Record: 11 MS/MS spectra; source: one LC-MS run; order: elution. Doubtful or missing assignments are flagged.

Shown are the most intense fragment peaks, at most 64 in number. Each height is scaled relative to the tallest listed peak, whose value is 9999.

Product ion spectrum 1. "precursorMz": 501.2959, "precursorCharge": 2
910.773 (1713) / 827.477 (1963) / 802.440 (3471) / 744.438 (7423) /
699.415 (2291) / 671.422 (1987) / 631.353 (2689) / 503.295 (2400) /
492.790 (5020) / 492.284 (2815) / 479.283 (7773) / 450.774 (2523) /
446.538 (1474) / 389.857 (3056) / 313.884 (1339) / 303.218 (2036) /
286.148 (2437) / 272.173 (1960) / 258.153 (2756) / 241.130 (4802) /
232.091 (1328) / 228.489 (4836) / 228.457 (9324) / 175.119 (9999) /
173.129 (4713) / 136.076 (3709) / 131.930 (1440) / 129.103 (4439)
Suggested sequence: TRLQSLQR - strong
Marked peaks:
y1	175.119
b2-NH3	241.130
b2	258.153
y2-NH3	286.148
y7(2+)	450.774
y4	503.295
y5	631.353
a6	671.422
b6	699.415
y6	744.438
b7	827.477

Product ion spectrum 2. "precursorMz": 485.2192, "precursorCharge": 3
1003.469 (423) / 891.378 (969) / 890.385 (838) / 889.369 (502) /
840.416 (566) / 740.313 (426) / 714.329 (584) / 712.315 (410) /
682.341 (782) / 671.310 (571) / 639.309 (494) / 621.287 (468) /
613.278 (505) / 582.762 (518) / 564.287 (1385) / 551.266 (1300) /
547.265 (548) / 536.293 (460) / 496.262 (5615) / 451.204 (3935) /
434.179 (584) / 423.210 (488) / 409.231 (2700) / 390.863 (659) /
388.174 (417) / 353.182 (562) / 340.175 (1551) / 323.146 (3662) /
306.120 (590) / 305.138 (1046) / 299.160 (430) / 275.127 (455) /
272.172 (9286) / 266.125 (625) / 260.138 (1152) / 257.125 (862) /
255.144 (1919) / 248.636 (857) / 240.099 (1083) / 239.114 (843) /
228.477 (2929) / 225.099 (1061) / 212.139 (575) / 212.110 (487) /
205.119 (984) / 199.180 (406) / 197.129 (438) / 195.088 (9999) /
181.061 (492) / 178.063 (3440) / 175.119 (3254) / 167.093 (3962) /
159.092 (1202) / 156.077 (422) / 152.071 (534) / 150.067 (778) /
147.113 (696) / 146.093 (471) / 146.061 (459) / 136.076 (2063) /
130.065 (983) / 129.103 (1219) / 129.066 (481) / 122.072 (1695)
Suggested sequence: QQGHPNMGGPM(+15.99)QR - weak
Marked peaks:
y1	175.119
b2-H2O	239.114
b2-NH3	240.099
b2	257.125
b6-NH3(2+)	323.146
b7-H2O(2+)	388.174
a4	423.210
b4-NH3	434.179
b4	451.204
y4	547.265
b9-H2O	889.369

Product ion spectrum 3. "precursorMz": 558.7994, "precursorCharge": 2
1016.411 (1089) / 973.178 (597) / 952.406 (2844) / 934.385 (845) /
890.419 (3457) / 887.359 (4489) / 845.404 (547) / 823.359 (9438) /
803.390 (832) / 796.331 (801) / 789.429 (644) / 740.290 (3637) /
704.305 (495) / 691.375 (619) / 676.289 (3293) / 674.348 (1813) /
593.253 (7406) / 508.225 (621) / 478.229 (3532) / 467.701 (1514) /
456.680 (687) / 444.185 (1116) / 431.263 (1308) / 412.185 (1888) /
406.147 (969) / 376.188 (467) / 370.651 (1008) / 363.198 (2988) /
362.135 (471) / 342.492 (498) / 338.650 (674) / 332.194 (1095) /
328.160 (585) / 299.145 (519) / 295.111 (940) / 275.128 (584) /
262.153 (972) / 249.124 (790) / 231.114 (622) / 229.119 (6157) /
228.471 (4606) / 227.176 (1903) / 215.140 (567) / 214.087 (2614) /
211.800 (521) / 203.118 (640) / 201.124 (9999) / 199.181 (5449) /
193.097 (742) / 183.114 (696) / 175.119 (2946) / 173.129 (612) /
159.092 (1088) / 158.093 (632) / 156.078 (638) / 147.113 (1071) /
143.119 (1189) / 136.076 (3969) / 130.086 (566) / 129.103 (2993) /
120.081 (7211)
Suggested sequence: LLSEGADVNAK - strong
Marked peaks:
y1-H2O	129.103
y1-NH3	130.086
y1	147.113
a2	199.181
y2-NH3	201.124
b2	227.176
y3	332.194
y4	431.263
y7	674.348
y8	803.390
y9	890.419
Further peaks fit a co-eluting peptide: VEFM(+15.99)DDTSR/2 at m/z 558.24, with y1 175.119, b2 229.119, y2 262.153, y3 363.198, b3 376.188, y4 478.229, y5 593.253, y6 740.290, y7 887.359

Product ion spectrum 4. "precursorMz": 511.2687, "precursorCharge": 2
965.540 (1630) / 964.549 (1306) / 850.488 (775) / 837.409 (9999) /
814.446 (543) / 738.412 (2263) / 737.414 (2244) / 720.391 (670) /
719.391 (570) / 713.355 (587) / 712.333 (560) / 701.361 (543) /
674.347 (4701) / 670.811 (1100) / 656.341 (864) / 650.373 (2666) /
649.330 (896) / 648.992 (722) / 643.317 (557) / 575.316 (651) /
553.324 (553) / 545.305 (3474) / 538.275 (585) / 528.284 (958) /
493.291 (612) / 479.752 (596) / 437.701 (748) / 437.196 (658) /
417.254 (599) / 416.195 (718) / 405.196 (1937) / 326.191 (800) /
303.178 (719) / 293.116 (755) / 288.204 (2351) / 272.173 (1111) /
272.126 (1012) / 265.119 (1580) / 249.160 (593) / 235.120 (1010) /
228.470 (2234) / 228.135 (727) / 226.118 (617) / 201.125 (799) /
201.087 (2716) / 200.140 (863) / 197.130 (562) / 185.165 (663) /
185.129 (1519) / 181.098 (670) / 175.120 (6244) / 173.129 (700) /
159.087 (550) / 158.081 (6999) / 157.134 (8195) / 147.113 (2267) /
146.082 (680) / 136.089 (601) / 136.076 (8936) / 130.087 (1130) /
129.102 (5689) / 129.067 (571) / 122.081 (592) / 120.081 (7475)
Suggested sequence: ALYEQEIR - strong
Marked peaks:
imm Y	136.076
a2	157.134
y1	175.120
b2	185.129
internal-YE-CO	265.119
y2	288.204
internal-YE	293.116
y4-NH3	528.284
y4	545.305
y5-H2O	656.341
y5	674.347
y6	837.409

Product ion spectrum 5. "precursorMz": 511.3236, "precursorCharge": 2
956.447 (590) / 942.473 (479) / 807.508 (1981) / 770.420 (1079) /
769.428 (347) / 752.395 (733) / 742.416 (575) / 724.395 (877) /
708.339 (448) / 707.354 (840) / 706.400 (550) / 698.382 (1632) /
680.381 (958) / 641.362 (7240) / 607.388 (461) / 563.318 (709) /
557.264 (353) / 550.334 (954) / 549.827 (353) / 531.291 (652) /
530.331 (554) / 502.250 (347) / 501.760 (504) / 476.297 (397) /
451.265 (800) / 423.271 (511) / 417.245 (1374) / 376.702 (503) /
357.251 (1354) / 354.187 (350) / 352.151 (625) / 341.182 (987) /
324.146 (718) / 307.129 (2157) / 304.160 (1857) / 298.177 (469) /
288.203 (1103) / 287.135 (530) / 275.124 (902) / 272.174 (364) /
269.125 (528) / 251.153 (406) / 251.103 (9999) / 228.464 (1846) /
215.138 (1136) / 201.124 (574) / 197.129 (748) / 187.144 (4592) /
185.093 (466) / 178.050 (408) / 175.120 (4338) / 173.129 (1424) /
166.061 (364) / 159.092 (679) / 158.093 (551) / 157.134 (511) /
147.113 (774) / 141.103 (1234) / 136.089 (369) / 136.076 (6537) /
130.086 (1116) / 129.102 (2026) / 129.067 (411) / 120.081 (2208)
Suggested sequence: TLTVLHPLK - weak
Marked peaks:
y1-H2O	129.102
y1-NH3	130.086
y1	147.113
a2	187.144
b2-H2O	197.129
b2	215.138
b3-H2O	298.177
y3	357.251
y4-H2O	476.297
y5	607.388
y7	807.508

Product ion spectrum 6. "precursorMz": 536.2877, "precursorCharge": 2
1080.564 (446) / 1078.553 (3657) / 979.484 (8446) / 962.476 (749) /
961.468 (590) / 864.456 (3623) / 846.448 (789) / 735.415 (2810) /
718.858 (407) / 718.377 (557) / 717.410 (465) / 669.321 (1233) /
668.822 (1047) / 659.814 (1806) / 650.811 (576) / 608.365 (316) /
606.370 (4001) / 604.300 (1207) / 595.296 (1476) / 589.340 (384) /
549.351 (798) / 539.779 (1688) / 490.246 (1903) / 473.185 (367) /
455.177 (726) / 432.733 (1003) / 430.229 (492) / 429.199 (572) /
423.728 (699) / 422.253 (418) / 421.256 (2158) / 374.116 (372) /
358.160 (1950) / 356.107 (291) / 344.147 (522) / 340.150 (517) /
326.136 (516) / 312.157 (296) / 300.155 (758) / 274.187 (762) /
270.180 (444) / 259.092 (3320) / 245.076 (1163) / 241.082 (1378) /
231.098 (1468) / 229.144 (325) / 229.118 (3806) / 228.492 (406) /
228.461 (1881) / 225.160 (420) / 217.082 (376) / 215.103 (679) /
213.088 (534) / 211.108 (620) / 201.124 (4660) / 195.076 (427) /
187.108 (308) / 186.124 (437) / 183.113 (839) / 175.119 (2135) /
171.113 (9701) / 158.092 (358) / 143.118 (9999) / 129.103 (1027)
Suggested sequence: not identified

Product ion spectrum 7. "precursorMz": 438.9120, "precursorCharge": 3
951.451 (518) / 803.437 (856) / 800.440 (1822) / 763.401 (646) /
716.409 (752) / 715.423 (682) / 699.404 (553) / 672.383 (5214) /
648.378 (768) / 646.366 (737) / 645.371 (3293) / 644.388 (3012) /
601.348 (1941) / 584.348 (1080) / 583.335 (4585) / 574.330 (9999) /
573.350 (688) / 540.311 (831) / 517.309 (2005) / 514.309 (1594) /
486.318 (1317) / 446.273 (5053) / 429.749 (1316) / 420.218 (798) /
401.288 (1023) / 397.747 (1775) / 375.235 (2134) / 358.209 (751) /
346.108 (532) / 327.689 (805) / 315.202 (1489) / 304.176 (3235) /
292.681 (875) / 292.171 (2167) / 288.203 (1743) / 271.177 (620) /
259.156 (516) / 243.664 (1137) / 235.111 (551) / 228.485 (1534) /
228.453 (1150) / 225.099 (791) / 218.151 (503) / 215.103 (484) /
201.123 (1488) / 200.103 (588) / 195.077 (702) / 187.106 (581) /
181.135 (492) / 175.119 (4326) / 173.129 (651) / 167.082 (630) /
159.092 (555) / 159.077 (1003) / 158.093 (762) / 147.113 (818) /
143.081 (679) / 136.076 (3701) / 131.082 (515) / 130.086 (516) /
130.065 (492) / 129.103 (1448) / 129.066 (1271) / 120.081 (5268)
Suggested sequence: KISWPYPQPAK - weak
Marked peaks:
y1-H2O	129.103
y1-NH3	130.086
imm Y	136.076
y1	147.113
imm W	159.092
y2-NH3	201.123
y2	218.151
y3	315.202
y5	540.311
y7	800.440

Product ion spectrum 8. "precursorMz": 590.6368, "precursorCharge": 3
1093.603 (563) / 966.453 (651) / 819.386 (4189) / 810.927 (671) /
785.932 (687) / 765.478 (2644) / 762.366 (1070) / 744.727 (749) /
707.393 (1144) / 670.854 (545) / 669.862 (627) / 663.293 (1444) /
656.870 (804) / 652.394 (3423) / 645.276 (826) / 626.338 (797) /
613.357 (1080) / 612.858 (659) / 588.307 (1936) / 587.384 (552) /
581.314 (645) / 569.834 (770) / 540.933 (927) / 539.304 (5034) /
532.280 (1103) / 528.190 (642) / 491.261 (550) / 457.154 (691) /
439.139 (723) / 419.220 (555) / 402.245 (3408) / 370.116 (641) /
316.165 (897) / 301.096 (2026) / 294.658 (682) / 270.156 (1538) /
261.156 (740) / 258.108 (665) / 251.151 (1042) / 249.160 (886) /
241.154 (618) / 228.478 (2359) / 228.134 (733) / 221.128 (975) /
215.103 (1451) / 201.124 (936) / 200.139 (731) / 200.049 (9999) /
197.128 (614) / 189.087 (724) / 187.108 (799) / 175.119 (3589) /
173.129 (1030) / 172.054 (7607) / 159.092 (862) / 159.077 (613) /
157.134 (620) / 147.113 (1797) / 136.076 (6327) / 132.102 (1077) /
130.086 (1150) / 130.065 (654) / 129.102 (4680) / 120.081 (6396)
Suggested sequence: not identified

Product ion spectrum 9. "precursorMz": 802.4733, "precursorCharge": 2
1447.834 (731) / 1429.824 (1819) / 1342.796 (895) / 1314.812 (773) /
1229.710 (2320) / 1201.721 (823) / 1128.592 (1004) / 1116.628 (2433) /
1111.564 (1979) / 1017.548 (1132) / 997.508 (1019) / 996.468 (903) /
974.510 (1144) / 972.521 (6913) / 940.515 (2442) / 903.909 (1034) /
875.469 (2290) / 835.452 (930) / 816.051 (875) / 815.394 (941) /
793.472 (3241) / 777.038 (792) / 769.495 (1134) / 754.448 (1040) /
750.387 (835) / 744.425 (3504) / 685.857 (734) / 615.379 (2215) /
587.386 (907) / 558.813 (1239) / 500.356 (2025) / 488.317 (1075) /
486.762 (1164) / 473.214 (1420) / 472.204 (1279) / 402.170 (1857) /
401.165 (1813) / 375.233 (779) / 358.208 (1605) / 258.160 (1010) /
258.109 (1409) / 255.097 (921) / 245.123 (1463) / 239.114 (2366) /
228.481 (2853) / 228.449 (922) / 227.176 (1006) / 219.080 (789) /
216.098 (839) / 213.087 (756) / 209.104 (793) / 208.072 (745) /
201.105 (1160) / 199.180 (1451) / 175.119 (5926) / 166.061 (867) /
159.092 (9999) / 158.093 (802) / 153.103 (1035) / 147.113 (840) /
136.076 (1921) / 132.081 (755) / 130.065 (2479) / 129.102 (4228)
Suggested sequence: unknown

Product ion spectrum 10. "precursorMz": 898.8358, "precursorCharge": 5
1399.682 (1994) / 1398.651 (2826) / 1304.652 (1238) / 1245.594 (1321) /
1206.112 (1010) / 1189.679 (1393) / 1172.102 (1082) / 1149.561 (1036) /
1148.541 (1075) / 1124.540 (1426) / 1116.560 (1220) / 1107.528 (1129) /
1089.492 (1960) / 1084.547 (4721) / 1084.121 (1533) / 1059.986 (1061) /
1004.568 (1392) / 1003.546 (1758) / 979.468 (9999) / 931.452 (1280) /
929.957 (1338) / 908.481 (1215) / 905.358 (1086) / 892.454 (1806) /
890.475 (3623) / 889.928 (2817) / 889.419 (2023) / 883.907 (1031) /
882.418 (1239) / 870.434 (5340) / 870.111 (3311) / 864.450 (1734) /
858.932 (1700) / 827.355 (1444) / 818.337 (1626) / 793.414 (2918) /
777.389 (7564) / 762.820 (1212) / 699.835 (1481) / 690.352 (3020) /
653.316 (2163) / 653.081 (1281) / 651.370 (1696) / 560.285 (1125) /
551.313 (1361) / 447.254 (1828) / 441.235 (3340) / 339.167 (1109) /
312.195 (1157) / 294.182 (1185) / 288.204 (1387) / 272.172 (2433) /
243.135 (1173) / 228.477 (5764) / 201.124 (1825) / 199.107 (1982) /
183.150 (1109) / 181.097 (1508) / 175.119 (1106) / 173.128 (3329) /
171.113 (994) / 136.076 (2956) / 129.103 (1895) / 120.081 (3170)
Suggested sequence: no confident match

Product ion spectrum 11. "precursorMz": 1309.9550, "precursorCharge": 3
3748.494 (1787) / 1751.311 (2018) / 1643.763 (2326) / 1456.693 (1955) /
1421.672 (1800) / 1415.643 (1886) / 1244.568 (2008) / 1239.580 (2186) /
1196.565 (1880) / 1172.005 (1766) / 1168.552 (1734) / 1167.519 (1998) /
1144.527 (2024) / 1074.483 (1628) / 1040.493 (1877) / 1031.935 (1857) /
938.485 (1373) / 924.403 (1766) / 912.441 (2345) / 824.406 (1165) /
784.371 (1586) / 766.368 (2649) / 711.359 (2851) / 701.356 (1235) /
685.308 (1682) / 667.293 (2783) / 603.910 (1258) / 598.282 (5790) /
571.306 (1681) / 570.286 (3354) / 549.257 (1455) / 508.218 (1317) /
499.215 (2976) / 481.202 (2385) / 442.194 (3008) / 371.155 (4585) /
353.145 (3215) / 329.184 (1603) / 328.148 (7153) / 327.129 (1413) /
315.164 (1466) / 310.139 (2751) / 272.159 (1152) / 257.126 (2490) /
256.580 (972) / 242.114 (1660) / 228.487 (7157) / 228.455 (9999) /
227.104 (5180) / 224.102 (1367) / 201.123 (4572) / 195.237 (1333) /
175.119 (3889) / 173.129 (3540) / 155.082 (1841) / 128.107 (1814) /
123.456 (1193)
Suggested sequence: unassigned

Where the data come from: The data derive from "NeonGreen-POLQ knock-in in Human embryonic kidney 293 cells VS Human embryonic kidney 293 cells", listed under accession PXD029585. The sample was prepared from Homo sapiens. Sample details: strain: HEK-293T; material: nuclear extract; extract: mNeonGreen-Trap immunoprecipitation. Digestion: trypsin. Instrument: Orbitrap Exploris 480, HCD.